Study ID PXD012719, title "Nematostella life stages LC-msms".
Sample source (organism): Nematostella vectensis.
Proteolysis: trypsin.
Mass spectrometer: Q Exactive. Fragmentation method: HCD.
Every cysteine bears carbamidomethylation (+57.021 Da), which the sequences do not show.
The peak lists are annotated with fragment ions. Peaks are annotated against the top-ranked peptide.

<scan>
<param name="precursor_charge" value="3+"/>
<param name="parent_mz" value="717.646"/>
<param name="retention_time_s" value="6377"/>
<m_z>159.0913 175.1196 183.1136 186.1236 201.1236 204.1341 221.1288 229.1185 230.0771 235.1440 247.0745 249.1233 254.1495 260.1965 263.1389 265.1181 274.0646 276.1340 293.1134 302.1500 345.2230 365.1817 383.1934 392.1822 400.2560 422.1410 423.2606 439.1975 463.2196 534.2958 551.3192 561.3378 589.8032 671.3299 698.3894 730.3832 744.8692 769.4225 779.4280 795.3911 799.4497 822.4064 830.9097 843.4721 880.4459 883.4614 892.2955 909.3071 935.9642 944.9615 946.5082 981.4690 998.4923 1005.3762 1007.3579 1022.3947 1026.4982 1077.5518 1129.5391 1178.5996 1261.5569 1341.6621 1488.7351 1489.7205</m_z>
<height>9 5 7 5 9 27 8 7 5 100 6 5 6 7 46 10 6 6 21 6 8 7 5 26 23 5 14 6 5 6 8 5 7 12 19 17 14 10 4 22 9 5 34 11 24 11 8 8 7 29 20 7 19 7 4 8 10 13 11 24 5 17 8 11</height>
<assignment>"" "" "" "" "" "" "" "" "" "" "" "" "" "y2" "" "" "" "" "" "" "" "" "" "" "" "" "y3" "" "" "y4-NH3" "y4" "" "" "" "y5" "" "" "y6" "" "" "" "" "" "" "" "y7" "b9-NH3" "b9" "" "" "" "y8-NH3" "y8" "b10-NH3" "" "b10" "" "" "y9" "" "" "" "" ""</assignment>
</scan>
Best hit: YGNNGCEGGLMDNAFQYIK (near certain)
Modified residues: only the fixed ones
Share of listed intensity explained: 17%
Protein match: Cathepsin L (NEMVEDRAFT_v1g181181, A7RRL9)
Protein's organism: Nematostella vectensis
Neutral mass: 2149.916 Da
Residues the ladder does not order: Y1-G9, I18-K19
Probable co-eluting peptide: VYEVATFYTMFNREPVGK, charge 3, m/z 717.69; its peaks: y2 204.1341, b2 263.1389, b3 392.1822, y4 400.2560, y8 946.5082, y9 1077.5518, y10 1178.5996, y11 1341.6621, y12 1488.7351